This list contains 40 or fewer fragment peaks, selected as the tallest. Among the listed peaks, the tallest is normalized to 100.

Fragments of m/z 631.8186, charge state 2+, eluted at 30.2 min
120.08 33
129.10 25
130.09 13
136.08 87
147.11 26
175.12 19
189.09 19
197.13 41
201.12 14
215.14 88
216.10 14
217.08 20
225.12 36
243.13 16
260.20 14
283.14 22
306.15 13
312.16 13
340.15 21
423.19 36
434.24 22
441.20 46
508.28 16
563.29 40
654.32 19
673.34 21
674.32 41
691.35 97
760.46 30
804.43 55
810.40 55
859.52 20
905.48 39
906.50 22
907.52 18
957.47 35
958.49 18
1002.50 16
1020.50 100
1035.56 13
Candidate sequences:
  ELDTIQEC[+71.0371]IK, probability 90%
Modified residues: propionamide on C8; Explained intensity: 59%; Bonds covered: 8 of 9; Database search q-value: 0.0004; From protein: Uveal autoantigen with coiled-coil domains and ankyrin repeats (UACA, Q9BZF9); Residues: 973-982; Protein's organism: Homo sapiens; Observed mass: 1261.623 Da
Ions assigned:
120.08 33 ?
129.10 25 y_1-H2O
130.09 13 y_1-NH3
136.08 87 ?
147.11 26 y_1
175.12 19 ?
189.09 19 int. DT-CO
197.13 41 ?
201.12 14 ?
215.14 88 a_2
216.10 14 ?
217.08 20 int. DT
225.12 36 b_2-H2O
243.13 16 b_2
260.20 14 y_2
283.14 22 ?
306.15 13 ?
312.16 13 ?
340.15 21 b_3-H2O
423.19 36 ?
434.24 22 y_3
441.20 46 b_4-H2O
508.28 16 ?
563.29 40 y_4
654.32 19 ?
673.34 21 y_5-H2O
674.32 41 y_5-NH3
691.35 97 y_5
760.46 30 ?
804.43 55 y_6
810.40 55 ?
859.52 20 ?
905.48 39 y_7
906.50 22 ?
907.52 18 ?
957.47 35 ?
958.49 18 ?
1002.50 16 y_8-H2O
1020.50 100 y_8
1035.56 13 ?

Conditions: The biological source of the sample is Homo sapiens. Protease for the digest: trypsin. The spectra come from Orbitrap Fusion Lumos, and fragmentation was by HCD.